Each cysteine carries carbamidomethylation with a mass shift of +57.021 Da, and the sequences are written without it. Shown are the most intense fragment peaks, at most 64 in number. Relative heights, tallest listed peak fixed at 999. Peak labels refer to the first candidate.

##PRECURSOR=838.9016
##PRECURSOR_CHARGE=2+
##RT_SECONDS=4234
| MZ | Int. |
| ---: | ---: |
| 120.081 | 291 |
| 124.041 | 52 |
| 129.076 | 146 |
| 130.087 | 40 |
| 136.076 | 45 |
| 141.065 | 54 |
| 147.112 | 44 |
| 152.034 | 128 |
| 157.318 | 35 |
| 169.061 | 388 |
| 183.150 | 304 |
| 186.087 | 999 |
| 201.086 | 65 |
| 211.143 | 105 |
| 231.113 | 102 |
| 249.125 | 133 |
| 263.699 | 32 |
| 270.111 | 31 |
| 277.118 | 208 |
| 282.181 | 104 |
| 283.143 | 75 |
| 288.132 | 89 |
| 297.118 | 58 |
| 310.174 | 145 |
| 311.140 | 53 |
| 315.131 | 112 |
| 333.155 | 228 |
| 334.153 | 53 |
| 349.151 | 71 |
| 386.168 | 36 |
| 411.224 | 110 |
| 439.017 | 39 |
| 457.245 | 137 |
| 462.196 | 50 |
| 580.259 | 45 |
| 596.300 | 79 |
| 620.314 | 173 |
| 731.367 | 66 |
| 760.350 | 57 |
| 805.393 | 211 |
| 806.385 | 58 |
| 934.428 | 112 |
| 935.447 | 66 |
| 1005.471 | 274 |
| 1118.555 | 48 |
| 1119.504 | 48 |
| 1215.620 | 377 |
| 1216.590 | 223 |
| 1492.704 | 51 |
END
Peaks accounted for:
147.11 → y_1 +K
310.17 → y_2 +Y
457.25 → y_3 +F
620.31 → y_4 +Y
805.39 → y_6 +GQ
934.43 → y_7 +E
1005.47 → y_8 +A
1118.56 → y_9 +I
1215.62 → y_10 +P
186.09 → b_2 +GQ
333.16 → b_3 +F
462.20 → b_4 +E
130.09 → y_1-NH3
169.06 → b_2-NH3
183.15 → PI-CO internal
201.09 → AE internal
211.14 → PI internal
249.13 → FE-CO internal
277.12 → FE internal
282.18 → PIA internal
283.14 → YF-CO internal
297.12 → EGQ-H2O internal
311.14 → YF internal
315.13 → EGQ internal
349.15 → GQY internal
386.17 → AEGQ internal
411.22 → EPIA internal
120.08 → F immonium
136.08 → Y immonium
Leading candidate: GQFEPIAEGQYFYK, probability 0.99
Elemental formula: C80H109N17O23; Theoretical neutral mass: 1675.7882 Da; Matched intensity: 77%; Cleavages seen: 11 of 13; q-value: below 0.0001; Protein's organism: Streptococcus pneumoniae; Stretches of unproven order: G1-Q2, G9-Q10

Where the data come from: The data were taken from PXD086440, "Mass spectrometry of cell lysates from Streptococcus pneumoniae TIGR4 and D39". The study's record names Streptococcus pneumoniae TIGR4 and Streptococcus pneumoniae D39. Proteins were digested with trypsin. Measured on Q Exactive HF.